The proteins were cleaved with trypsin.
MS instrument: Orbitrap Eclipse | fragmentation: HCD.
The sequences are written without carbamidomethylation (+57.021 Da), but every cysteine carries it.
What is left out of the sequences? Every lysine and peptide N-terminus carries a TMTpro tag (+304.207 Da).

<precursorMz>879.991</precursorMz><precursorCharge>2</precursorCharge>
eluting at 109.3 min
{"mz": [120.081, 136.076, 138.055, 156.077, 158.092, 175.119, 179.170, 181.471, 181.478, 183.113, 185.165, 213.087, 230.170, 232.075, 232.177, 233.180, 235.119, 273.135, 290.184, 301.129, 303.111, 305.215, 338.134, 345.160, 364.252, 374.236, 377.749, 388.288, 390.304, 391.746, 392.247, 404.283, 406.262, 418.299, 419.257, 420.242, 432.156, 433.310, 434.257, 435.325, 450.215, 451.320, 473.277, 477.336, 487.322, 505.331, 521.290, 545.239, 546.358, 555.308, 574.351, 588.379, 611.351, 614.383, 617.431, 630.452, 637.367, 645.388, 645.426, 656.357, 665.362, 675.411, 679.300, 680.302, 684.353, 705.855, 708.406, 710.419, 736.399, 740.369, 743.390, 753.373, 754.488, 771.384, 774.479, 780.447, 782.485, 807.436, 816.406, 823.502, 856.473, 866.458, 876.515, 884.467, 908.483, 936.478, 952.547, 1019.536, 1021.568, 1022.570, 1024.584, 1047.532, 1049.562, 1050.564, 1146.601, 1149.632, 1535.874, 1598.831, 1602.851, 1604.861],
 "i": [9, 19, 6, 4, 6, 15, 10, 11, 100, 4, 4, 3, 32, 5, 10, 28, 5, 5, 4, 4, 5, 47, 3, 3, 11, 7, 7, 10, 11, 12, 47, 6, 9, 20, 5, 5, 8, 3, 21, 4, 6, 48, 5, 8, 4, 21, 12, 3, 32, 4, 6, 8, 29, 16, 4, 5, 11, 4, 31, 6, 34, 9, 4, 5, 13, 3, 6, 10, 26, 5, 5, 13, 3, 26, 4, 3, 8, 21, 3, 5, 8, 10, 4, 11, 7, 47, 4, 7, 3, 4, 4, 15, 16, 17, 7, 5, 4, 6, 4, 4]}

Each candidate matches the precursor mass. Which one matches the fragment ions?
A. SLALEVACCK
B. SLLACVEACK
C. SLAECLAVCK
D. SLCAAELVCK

Pick D, SLCAAELVCK. Compare the matched b and y ions: 5 for A, 4 for B, 6 for C and 12 for D.

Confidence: 99%
Peak identities: y1 451.32, b1 392.25, b6 936.48, cleaved tag 305.22, b3 665.36, y2 611.35, b4 736.40, b2 505.33, b5 807.44, b7 isotope 1050.56, b7 1049.56, a1 364.25, a3 637.37, y3 710.42, internal CAAE 432.16, a2 477.34, a6 908.48, a4 708.41, y4 823.50, internal CAA 303.11, b2-18 487.32, y5 952.55, a7 isotope 1022.57, a7 1021.57, y1-18 433.31, internal LCA 345.16